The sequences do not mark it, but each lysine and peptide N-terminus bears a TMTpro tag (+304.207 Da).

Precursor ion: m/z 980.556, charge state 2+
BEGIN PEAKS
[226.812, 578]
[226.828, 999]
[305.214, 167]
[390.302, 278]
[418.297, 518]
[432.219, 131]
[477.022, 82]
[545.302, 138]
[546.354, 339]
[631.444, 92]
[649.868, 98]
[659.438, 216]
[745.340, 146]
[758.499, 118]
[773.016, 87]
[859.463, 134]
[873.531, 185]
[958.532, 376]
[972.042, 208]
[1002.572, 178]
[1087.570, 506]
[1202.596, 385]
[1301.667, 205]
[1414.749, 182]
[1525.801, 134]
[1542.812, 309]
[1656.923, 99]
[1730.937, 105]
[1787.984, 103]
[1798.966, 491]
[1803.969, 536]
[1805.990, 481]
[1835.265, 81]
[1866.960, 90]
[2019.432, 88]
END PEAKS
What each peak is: 432.22: y(3) +QER; 545.30: y(4) +I; 859.46: y(7) +NTV; 958.53: y(8) +V; 1087.57: y(9) +E; 1202.60: y(10) +D; 1301.67: y(11) +V; 1414.75: y(12) +L; 1542.81: y(13) +Q; 418.30: b(1) +I; 546.35: b(2) +Q; 659.44: b(3) +L; 758.50: b(4) +V; 873.53: b(5) +D; 1002.57: b(6) +E; 390.30: a(1); 631.44: a(3); 972.04: precursor-NH3^2; 305.21: cleaved tag
Proposed peptide: IQLVDEVNTVIQER
Chance of being right: 0.99
Monoisotopic mass: 1959.0961 Da; Explained intensity: 53%; Bonds covered: 9 of 13; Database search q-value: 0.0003; Source protein: Uncharacterized protein (Bd0500, Q6MQG8); Organism: Bdellovibrio bacteriovorus; Precursor neutral mass: 1959.097 Da; Order not fixed by the main ion series: N8-V10, Q12-R14

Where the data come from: The sample originates from Bdellovibrio bacteriovorus HD100. Recorded for this sample: strain: HD100 and K-12 MG1655; material: cell pellet; genotype: wild type; medium: Ca/HEPES buffer. For digestion, trypsin was used. Source instrument: Orbitrap Fusion Lumos.